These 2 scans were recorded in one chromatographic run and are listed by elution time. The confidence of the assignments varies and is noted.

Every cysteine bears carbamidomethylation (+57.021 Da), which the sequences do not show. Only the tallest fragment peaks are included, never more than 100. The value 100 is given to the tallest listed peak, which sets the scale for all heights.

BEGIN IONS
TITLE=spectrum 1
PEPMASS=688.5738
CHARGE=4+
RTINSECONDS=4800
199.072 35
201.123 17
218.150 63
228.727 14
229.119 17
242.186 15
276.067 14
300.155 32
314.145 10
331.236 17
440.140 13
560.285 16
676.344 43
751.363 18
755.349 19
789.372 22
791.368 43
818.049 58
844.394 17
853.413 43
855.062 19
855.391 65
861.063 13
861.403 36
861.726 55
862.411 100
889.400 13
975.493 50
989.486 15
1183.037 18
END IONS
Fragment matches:
- 218.150: y2
- 331.236: y3
- 676.344: y6
- 791.368: y7
- 862.411: y8
- 975.493: y9
- 755.349: y13^2
- 853.413: y15^2
- 989.486: y18^2
- 1183.037: y22^2
- 818.049: y23^3
- 861.063: y24^3
- 300.155: b3
- 201.123: y2-NH3
- 844.394: y8-H2O
- 229.119: int VE
- 242.186: int LK
- 276.067: int DC
- 861.403: y24^3 iso1
Assignment: AVESN[+0.9840]GSQSGKPVKDCMIADCGQLKA [0.80]
Precursor neutral mass: 2750.266 Da

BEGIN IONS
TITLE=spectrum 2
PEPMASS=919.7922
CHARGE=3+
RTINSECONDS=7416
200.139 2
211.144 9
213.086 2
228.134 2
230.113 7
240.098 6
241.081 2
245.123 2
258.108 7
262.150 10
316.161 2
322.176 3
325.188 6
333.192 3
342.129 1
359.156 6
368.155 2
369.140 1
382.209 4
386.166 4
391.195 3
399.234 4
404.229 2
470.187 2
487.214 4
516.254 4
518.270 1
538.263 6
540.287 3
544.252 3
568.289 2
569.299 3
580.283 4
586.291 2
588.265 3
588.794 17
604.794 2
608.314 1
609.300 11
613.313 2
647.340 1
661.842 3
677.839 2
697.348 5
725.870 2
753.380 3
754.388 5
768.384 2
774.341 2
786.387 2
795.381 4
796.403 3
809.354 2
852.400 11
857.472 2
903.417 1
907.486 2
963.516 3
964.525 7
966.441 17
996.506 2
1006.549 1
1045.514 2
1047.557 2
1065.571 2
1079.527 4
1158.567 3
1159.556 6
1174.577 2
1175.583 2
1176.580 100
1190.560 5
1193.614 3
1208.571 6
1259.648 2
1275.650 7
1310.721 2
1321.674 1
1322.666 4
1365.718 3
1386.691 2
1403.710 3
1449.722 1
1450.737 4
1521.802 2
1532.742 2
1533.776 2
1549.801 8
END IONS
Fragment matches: no ion series assigned
Assignment: unknown
Precursor neutral mass: 2756.355 Da

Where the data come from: Material from Caenorhabditis elegans was analysed. Sample conditions: material: whole animals, neuronal proteins labelled by TurboID; genotype: pan-neuronal pkc-1(A160E) gain of function; pan-neuronal TurboID; time: young adult; extract: streptavidin-enriched proteins, total peptides. enzyme=trypsin. Spectra from Q Exactive HF, fragmentation method HCD.